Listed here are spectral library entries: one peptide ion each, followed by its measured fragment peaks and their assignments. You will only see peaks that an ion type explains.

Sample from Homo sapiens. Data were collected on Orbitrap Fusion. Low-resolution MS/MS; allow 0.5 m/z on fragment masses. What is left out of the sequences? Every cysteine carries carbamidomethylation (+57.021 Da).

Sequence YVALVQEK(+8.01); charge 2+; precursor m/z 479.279
1) 155.1	131 "y1"
2) 235.1	999 "a2"
3) 263.1	166 "b2"
4) 266.2	73 "y2-H2O"
5) 284.2	227 "y2"
6) 334.1	48 "b3"
7) 394.2	197 "y3-H2O"
8) 395.1	281 "y3-NH3"
9) 396.1	38 "y3-NH3 isotope"
10) 412.2	158 "y3"
11) 413.2	39 "y3 isotope"
12) 511.3	207 "y4"
13) 512.3	38 "y4 isotope"
14) 624.3	94 "y5"
15) 625.3	30 "y5 isotope"
16) 695.4	401 "y6"
17) 696.4	140 "y6 isotope"
18) 794.5	66 "y7"
19) 795.4	26 "y7 isotope"
Assignment confidence: 0.99

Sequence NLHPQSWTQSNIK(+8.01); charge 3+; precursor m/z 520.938
1) 137.2	271 "y1-H2O"
2) 155.2	273 "y1"
3) 159.0	999 "immonium W"
4) 183.1	69 "b3^2"
5) 200.2	275 "a2"
6) 211.2	69 "b2-NH3"
7) 251.2	93 "y2-NH3"
8) 268.2	140 "y2"
9) 339.3	60 "b6^2"
10) 347.2	346 "b3-H2O"
11) 365.2	712 "b3"
12) 366.2	200 "b3 isotope"
13) 382.3	147 "y3"
14) 452.3	66 "y4-NH3"
15) 469.3	458 "y4"
16) 470.3	95 "y4 isotope"
17) 562.3	90 "a5"
18) 573.3	90 "b5-NH3"
19) 580.4	290 "y5-NH3"
20) 581.3	87 "y5-NH3 isotope"
21) 590.3	195 "b5 or b10^2"
22) 597.4	337 "y5"
23) 598.4	74 "y5 isotope"
24) 677.4	248 "b6"
25) 678.3	74 "b6 isotope"
26) 680.4	68 "y6-H2O"
27) 698.4	627 "y6"
28) 699.4	206 "y6 isotope"
29) 884.5	88 "y7"
30) 971.5	73 "y8"
Assignment confidence: 0.99

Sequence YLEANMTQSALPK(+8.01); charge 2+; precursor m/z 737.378
1) 155.1	150 "y1"
2) 234.1	159 "y2-H2O"
3) 249.1	999 "a2"
4) 252.1	561 "y2"
5) 277.1	427 "b2"
6) 365.2	152 "y3"
7) 388.2	73 "b3-H2O"
8) 406.3	145 "b3"
9) 436.2	84 "y4"
10) 523.3	155 "y5"
11) 651.4	101 "y6"
12) 728.4	83 "precursor-H2O^2"
13) 752.4	189 "y7"
14) 753.4	89 "y7 isotope"
15) 883.5	104 "y8"
16) 997.5	165 "y9"
17) 1068.5	228 "y10"
18) 1069.5	88 "y10 isotope"
19) 1197.5	251 "y11"
20) 1198.6	92 "y11 isotope"
Assignment confidence: 0.99

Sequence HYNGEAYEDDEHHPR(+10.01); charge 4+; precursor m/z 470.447
1) 167.1	294 "y1-H2O"
2) 185.1	871 "y1"
3) 273.1	500 "a2"
4) 282.1	999 "y2"
5) 301.1	556 "b2"
6) 397.2	261 "b3-H2O"
7) 418.3	201 "b7^2"
8) 419.2	646 "y3"
9) 420.2	224 "y3 isotope"
10) 523.0	302 "y8^2"
11) 556.3	493 "y4"
12) 557.3	219 "y4 isotope"
13) 601.2	463 "b5"
14) 672.3	427 "b6"
15) 673.2	188 "b6 isotope"
16) 800.4	184 "y6"
17) 915.4	356 "y7"
Assignment confidence: 0.99

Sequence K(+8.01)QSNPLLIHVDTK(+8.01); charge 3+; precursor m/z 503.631
1) 137.1	999 "y1-H2O"
2) 155.1	335 "y1"
3) 238.1	187 "y2-H2O"
4) 247.1	132 "b2-H2O"
5) 256.1	719 "y2"
6) 334.1	145 "b3-H2O"
7) 352.1	302 "b3"
8) 371.1	205 "y3"
9) 417.2	163 "y7^2"
10) 448.1	227 "b4-H2O"
11) 449.2	288 "b4-NH3"
12) 466.2	685 "b4"
13) 467.2	150 "b4 isotope"
14) 470.2	236 "y4"
15) 522.3	153 "y9^2"
16) 563.3	134 "b5"
17) 579.3	106 "y10^2"
18) 607.3	416 "y5"
19) 608.3	130 "y5 isotope"
20) 676.3	240 "b6"
21) 677.3	115 "b6 isotope"
22) 720.4	240 "y6"
23) 721.3	133 "y6 isotope"
24) 789.4	223 "b7"
25) 833.5	246 "y7"
26) 834.4	128 "y7 isotope"
27) 902.5	145 "b8"
Assignment confidence: 0.99

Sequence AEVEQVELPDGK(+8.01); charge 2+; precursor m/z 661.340
1) 137.1	89 "y1-H2O"
2) 155.1	195 "y1"
3) 173.1	371 "a2"
4) 183.1	123 "b2-H2O"
5) 194.1	36 "y2-H2O"
6) 201.1	743 "b2"
7) 212.1	322 "y2"
8) 300.1	131 "b3"
9) 327.1	91 "y3"
10) 401.2	43 "a4"
11) 406.2	155 "y4-H2O"
12) 411.2	41 "b4-H2O"
13) 424.2	999 "y4"
14) 425.2	146 "y4 isotope"
15) 429.2	45 "b4"
16) 519.3	42 "y5-H2O"
17) 537.3	318 "y5"
18) 538.4	58 "y5 isotope"
19) 648.3	83 "y6-H2O"
20) 666.4	315 "y6"
21) 667.3	90 "y6 isotope"
22) 765.4	171 "y7"
23) 766.4	60 "y7 isotope"
24) 875.5	45 "y8-H2O"
25) 876.4	143 "y8-NH3"
26) 877.4	64 "y8-NH3 isotope"
27) 893.4	128 "y8"
28) 1004.4	42 "y9-H2O"
29) 1005.4	92 "y9-NH3"
30) 1006.4	38 "y9-NH3 isotope"
31) 1022.5	144 "y9"
32) 1121.5	109 "y10"
33) 1122.5	64 "y10 isotope"
Assignment confidence: 0.99